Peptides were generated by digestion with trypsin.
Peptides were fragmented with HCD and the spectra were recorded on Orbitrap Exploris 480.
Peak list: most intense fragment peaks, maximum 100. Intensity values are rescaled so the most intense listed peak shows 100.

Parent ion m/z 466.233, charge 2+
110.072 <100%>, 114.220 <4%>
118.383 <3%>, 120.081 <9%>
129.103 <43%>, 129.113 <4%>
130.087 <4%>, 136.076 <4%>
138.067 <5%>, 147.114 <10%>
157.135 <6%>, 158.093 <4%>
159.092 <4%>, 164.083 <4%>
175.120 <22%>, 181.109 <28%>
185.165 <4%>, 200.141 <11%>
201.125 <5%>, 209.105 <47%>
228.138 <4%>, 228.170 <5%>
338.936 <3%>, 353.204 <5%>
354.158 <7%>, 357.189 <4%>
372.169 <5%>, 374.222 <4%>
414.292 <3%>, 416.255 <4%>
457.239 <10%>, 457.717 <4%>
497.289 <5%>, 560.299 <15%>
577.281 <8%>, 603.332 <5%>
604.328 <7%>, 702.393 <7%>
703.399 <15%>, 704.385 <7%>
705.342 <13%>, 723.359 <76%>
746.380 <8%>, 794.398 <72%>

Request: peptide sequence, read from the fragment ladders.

The precursor m/z of 466.233 at charge 2+ translates to a neutral mass of 930.451 Da.

From the C-terminus, the y series, with water plus one proton (19.018) as its origin:
y1 175.120: +156.102 = R
y3 374.222: +199.102 = perhaps A + Q (order unknown)
y4 560.299: +186.077 = W
y5 723.359: +163.060 = Y
y6 794.398: +71.039 = A
Last y ion to MH+: 137.06 = H

The b ladder begins at 1.007 (a proton) and is read from the N-terminus:
b2 209.105: +208.098 = perhaps A + H (order unknown)
b3 372.169: +163.064 = Y

The steps fix HAYW{199.102}R, where a mass stands for residues that they leave open.

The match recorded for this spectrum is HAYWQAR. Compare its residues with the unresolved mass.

QA accounts for the 199.102 gap (calc. 199.096).
Calculated mass 930.446 Da; observed 930.451 Da.

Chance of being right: 0.99
Fragment assignments: imm(H) (110.072); imm(R) (129.113); imm(Y) (136.076); y1-NH3 (158.093); imm(W) (159.092); y1 (175.120); a2 (181.109); b2 (209.105); b3-H2O (354.158); y3-NH3 (357.189); b3 (372.169); y3 (374.222); precursor-NH3(2+) (457.717); y4 (560.299); y5 (723.359); y6 (794.398)